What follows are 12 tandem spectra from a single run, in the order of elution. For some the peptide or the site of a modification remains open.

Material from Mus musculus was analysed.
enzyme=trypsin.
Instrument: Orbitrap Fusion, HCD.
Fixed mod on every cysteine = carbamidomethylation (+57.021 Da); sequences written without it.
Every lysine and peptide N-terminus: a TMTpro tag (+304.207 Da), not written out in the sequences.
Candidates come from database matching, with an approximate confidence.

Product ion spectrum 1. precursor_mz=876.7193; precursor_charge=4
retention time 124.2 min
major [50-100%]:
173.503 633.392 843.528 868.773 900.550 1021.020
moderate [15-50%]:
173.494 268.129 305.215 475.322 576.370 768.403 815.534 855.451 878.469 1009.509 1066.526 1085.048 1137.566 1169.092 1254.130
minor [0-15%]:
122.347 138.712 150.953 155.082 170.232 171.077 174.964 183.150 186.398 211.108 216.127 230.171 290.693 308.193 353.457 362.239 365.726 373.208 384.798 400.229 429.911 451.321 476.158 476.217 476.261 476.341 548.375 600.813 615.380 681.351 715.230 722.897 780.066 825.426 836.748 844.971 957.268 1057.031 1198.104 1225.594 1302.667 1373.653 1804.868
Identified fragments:
mz,ion
155.082,int GP
171.077,int P(+15.99)G
211.108,int PP(+15.99)
268.129,int GPP(+15.99)
305.215,tag ion
362.239,b1
475.322,b2
548.375,a3
576.370,b3
615.380,b4-H2O
633.392,b4
768.403,y8
815.534,a6
825.426,y9
843.528,b6
868.773,y26^3
878.469,y16^2
900.550,b7
1009.509,y11
1021.020,y19^2
1066.526,y12
1085.048,y21^2
1137.566,y13
1169.092,y23^2
1254.130,y25^2
1302.667,y26^2
Top candidate: GLTGPIGPP(+15.99)GPAGAP(+15.99)GDKGEAGPSGPP(+15.99)GPTGAR - leaning

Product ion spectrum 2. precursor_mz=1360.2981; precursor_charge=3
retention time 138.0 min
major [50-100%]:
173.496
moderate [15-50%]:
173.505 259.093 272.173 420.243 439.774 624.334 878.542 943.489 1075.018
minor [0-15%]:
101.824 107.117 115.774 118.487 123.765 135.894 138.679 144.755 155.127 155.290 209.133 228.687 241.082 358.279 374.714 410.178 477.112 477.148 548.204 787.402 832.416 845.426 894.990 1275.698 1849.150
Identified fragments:
mz,ion
272.173,y2
420.243,b1
439.774,y5^2
624.334,b3
787.402,b4
832.416,y15^2
878.542,y5
943.489,b6
1275.698,y10
Top candidate: DFGYGVEEEEEEAAAGGGGGAGAGGGCGPGGADSSKPR as its M+1 isotope - tentative

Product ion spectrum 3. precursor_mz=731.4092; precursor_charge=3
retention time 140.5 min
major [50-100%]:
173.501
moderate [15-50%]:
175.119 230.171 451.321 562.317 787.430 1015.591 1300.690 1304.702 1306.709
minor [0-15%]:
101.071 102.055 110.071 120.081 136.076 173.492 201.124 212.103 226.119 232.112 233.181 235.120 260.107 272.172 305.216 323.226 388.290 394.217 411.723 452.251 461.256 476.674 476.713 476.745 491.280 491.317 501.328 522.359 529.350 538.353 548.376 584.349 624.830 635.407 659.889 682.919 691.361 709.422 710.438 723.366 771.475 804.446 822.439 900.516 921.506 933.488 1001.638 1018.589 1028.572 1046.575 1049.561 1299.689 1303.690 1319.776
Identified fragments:
mz,ion
101.071,Imm-Q
136.076,Imm-Y
305.216,tag ion
451.321,y1
452.251,b1
522.359,y2
710.438,y4
723.366,b4
822.439,b5
921.506,b6
1015.591,y7
1049.561,b8
Top candidate: M(+15.99)VGDVVGAQAYASTAK - fairly confident

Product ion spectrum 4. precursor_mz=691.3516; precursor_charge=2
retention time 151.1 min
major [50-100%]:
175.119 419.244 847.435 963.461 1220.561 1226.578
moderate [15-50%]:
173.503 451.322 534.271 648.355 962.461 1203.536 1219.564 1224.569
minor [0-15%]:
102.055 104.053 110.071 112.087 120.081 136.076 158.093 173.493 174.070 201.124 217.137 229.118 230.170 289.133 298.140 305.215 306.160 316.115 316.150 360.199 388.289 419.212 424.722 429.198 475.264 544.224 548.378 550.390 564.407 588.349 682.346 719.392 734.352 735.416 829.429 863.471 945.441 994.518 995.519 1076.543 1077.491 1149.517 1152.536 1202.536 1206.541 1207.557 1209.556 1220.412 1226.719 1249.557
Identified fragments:
mz,ion
102.055,Imm-E
104.053,Imm-M
112.087,Imm-R-NH3
158.093,y1-NH3
175.119,y1
201.124,int N(+0.98)L-CO
229.118,int N(+0.98)L
289.133,y2-NH3
305.215,tag ion
306.160,y2
316.115,int AED
419.244,y3
429.198,int N(+0.98)LAE
534.271,y4
648.355,b3
682.346,prec-H2O^2
719.392,b4
734.352,y6
829.429,y7-H2O
847.435,y7
945.441,b6-H2O
962.461,y8
963.461,b6
1076.543,b7
Top candidate: DN(+0.98)LAEDIMR - confident

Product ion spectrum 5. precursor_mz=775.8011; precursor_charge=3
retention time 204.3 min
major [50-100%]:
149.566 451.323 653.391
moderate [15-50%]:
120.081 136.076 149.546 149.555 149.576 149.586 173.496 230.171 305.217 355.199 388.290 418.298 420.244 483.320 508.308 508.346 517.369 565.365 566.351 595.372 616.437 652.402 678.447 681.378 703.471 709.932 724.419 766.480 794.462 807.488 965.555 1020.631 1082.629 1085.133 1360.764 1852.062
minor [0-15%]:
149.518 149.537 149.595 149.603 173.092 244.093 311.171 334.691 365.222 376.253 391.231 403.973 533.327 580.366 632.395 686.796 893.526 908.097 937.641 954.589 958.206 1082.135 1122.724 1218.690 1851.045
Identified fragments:
mz,ion
305.217,tag ion
420.244,b1
451.323,y1
483.320,b3^2
533.327,b2
566.351,y2
653.391,b6^2
681.378,y3
709.932,b7^2
766.480,b8^2
794.462,y4
937.641,a3
1020.631,y6
1360.764,y9
Top candidate: DLKPQN(+0.98)LLIDDK - leaning; alternatively DLKPQ(+0.98)NLLIDDK - doubtful
The doubt is over which residue is modified.

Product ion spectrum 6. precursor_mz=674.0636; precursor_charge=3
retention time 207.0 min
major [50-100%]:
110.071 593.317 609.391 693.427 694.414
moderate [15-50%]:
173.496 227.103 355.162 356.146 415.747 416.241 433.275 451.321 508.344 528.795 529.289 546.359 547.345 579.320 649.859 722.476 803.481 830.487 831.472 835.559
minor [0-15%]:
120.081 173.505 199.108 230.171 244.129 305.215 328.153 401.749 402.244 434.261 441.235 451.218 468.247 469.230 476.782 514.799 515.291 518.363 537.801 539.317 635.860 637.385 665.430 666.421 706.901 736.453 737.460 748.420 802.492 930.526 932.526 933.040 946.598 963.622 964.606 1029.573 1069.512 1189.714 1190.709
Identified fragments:
mz,ion
110.071,Imm-H
120.081,Imm-F
199.108,int PE-CO
227.103,int PE
305.215,tag ion
355.162,int PEQ
416.241,b4^2
434.261,b1
451.321,y1
468.247,int PEQL
508.344,y2
529.289,b6^2
547.345,b2
593.317,b7^2
609.391,y3
649.859,b8^2
666.421,a3
694.414,b3
722.476,y4
748.420,b10-NH3^2
803.481,a4
831.472,b4
835.559,y5
946.598,y6-NH3
963.622,y6
1189.714,y8
Top candidate: Q(+0.98)LFHPEQLITGK - tentative; alternatively QLFHPEQ(+0.98)LITGK - doubtful
The doubt is over which residue is modified.

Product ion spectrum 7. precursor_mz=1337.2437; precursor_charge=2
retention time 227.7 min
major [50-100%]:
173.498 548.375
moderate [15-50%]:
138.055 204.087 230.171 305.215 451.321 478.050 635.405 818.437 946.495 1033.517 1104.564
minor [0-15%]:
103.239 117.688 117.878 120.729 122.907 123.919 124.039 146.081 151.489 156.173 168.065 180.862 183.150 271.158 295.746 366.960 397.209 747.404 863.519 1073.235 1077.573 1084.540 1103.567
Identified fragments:
mz,ion
305.215,tag ion
397.209,int PLEG
451.321,y1
548.375,y2
635.405,y3
747.404,b5
818.437,b6
863.519,y5
946.495,b7
1104.564,b9
Top candidate: AAENGAQSAPLPLEGVDISPK as its M+1 isotope - fairly confident

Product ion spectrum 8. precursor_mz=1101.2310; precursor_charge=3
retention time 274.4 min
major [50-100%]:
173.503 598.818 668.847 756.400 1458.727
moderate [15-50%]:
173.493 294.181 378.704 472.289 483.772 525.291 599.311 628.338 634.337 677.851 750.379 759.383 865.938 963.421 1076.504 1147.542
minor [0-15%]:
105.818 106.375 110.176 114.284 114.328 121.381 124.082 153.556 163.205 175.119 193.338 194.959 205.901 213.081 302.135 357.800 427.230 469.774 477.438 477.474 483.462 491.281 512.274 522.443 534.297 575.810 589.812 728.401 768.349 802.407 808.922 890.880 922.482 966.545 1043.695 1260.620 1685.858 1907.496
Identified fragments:
mz,ion
175.119,y1
302.135,int TEA
378.704,b4^2
427.230,b5^2
472.289,y4
483.772,b6^2
491.281,b2
512.274,int PLTEA
525.291,b7-H2O^2
534.297,b7^2
589.812,b8-H2O^2
598.818,b8^2
628.338,b3
634.337,b9^2
668.847,b10-H2O^2
677.851,b10^2
728.401,a4
750.379,b11-H2O^2
756.400,b4
759.383,b11^2
808.922,b12^2
865.938,b13^2
922.482,b14^2
963.421,y8
966.545,b6
1076.504,y9
1147.542,y10
1260.620,y11
1458.727,y13
1685.858,y15
Top candidate: ADHQPLTEASYVNLPTIALCN(+0.98)TDSPLR - fairly confident

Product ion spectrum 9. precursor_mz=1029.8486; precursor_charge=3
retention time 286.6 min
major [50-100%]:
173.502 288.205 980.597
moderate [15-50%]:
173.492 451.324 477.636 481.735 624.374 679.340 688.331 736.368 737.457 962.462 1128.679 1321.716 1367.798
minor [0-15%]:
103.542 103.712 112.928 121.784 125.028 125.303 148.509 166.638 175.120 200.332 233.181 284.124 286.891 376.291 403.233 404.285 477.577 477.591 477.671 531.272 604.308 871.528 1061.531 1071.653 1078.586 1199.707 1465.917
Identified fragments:
mz,ion
175.120,y1
284.124,int GPE
288.205,y2
403.233,y3
679.340,b3
736.368,b4
871.528,y7
962.462,b6
1061.531,b7
1071.653,y9
1128.679,y10
1199.707,y11
1367.798,y13
Top candidate: DCVGPEVENACANPAAGTVILLEN(+0.98)LR - fairly confident

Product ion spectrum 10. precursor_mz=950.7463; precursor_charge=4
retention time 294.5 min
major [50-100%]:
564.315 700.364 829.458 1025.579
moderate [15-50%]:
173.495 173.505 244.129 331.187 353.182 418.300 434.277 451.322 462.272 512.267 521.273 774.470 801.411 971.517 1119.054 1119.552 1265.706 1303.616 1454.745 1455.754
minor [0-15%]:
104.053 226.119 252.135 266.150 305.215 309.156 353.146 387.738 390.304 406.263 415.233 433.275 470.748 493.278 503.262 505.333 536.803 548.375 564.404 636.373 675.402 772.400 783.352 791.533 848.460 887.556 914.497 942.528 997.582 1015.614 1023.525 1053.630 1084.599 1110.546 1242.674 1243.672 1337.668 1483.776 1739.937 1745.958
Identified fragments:
mz,ion
104.053,Imm-M
226.119,int GPA
252.135,int PPG
266.150,int PPA
305.215,tag ion
433.275,b2
462.272,int PPAPV
521.273,int PPGPAT
564.315,b3
700.364,y6
801.411,y7
829.458,b6
914.497,y8
971.517,y9
997.582,a8
1025.579,b8
1084.599,y10
1110.546,y22-NH3^2
1119.054,y22^2
1119.552,y22^2 iso1
1242.674,y12
1243.672,y12 iso1
1454.745,y14
1455.754,y14 iso1
Top candidate: GAMPPAPVPP(+15.99)GTPAPPGPATMMPDGTLGLTPPTTER as its M+2 isotope - tentative; alternatively GAMPPAPVPPGTPAPPGPATMM(+15.99)PDGTLGLTPPTTER as its M+2 isotope - doubtful; alternatively GAMPPAPVPPGTPAPP(+15.99)GPATMMPDGTLGLTPPTTER as its M+2 isotope - doubtful; alternatively GAMPPAPVPPGTPAPPGPATM(+15.99)MPDGTLGLTPPTTER as its M+2 isotope - doubtful
The doubt is over which residue is modified.

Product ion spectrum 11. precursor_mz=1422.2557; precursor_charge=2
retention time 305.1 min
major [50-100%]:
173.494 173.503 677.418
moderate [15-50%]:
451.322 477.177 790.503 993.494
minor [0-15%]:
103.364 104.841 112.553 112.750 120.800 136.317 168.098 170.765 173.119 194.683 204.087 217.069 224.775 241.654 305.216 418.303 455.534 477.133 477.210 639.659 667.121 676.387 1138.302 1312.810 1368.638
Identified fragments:
mz,ion
305.216,tag ion
418.303,b1
451.322,y1
676.387,b3
677.418,y3
790.503,y4
993.494,b6
Top candidate: IEEAMDGSETPQLFTVLPEK as its M+1 isotope - fairly confident

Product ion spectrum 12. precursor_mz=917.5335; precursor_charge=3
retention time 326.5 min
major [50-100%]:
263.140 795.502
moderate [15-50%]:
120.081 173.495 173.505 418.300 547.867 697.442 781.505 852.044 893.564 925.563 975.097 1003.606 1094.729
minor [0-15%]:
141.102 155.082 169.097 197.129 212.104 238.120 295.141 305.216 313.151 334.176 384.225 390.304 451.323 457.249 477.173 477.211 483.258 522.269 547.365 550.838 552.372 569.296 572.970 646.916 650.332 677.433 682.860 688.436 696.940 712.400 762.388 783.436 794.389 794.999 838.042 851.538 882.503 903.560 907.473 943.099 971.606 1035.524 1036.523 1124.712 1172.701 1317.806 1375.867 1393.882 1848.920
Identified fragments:
mz,ion
120.081,Imm-F
141.102,int AP-CO
155.082,int GP
169.097,int AP
197.129,int PV
212.104,int GPG
263.140,y2
305.216,tag ion
313.151,int GPGT
334.176,y3
390.304,a1
418.300,b1
457.249,int PVIM(+15.99)
483.258,int PGTGVA
547.867,b4^2
646.916,b6^2
677.433,int PFK
688.436,b7-H2O^2
697.442,b7^2
795.502,b9^2
852.044,b10^2
925.563,b11^2
975.097,b12^2
1003.606,b13^2
1094.729,b4
1375.867,b7-H2O
1393.882,b7
Top candidate: LPFKPTTPVIM(+15.99)VGPGTGVAPF - confident